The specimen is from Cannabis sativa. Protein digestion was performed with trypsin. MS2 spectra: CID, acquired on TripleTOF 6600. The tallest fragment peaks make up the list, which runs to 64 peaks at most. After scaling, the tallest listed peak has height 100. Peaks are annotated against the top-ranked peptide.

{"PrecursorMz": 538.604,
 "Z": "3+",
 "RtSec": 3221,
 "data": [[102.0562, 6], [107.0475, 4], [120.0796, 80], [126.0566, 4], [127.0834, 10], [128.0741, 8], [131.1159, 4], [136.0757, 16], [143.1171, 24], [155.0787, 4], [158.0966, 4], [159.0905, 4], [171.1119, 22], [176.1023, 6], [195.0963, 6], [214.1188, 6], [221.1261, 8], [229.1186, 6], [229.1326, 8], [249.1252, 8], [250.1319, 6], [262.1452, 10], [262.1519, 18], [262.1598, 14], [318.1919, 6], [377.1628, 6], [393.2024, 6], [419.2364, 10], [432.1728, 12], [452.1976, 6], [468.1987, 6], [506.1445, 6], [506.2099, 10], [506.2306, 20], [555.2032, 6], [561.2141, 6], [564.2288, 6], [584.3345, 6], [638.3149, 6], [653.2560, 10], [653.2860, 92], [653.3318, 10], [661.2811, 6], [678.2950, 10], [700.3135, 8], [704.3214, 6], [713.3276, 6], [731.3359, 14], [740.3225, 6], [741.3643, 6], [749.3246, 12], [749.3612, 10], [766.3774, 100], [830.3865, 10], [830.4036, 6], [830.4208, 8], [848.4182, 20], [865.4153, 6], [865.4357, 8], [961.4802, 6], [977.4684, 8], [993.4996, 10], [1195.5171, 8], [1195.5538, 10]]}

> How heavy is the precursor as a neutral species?
The expression (m/z − 1.00728) × 3 evaluates to 1612.790 Da.

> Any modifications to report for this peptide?
None to report.

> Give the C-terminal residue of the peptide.
Arginine, symbol R.

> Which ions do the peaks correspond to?
102.0562 imm E
120.0796 imm F
143.1171 a2
171.1119 b2
249.1252 internal-FT
262.1519 y2
419.2364 b4
432.1728 internal-TSDQ
506.2306 y4
653.2860 y5
713.3276 y12-H2O(2+)
731.3359 b7-H2O
749.3612 b7
766.3774 y6
830.4036 b8-H2O
848.4182 b8
865.4357 y7
961.4802 b9
993.4996 y8
1195.5538 y10

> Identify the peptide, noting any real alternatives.
GLFTSDQVLFEDSR [99%]

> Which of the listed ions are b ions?
b2, b4, b7, b8 and b9.